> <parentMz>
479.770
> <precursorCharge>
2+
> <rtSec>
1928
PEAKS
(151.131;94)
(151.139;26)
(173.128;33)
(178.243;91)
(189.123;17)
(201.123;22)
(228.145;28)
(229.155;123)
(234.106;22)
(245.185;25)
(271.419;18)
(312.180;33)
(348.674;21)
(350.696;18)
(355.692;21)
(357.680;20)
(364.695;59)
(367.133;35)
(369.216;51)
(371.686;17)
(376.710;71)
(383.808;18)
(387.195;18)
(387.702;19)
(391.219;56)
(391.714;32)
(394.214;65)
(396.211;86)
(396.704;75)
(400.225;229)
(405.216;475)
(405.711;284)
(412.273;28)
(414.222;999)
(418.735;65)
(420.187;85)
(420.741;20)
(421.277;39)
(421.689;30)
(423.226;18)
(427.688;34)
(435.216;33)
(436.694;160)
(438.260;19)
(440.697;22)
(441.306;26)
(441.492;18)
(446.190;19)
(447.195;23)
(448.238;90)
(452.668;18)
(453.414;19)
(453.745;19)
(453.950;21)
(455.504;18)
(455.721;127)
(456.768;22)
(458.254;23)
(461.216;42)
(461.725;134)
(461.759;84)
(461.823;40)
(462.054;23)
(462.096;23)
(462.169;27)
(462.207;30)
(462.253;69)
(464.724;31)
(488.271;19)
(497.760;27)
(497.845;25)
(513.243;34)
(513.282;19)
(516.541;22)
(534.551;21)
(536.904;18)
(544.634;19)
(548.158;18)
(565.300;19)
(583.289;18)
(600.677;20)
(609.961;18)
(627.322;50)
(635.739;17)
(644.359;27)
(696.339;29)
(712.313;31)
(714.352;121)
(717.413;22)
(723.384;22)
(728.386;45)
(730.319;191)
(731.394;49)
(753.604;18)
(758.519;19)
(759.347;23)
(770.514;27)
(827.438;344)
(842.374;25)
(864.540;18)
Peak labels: 245.19 -> y2, 644.36 -> y6, 731.39 -> y7, 228.15 -> b2, 513.28 -> b5, 627.32 -> b6, 714.35 -> b7, 357.68 -> b7++, 827.44 -> b8, 414.22 -> b8++, 696.34 -> b7-H2O, 348.67 -> b7-H2O++, 405.22 -> b8-H2O++, 405.71 -> b8-NH3++, 173.13 -> internal-SL-CO, 201.12 -> internal-SL
Assignment: ARSPTNSLL (very strong, 99%)
PTMs: none
Molecular formula: C40H71N13O14
Backbone bonds with an ion: 6 of 8
Protein match: Protein Tob2 (TOB2, Q14106)
Residues: 220-228
Species: Homo sapiens
Order taken from the database: A1-R2, P4-T5

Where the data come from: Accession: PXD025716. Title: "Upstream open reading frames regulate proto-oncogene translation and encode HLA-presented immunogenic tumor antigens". The sample was taken from Homo sapiens. Digestion protocol: none (no protease). For these spectra the fragmentation method was CID.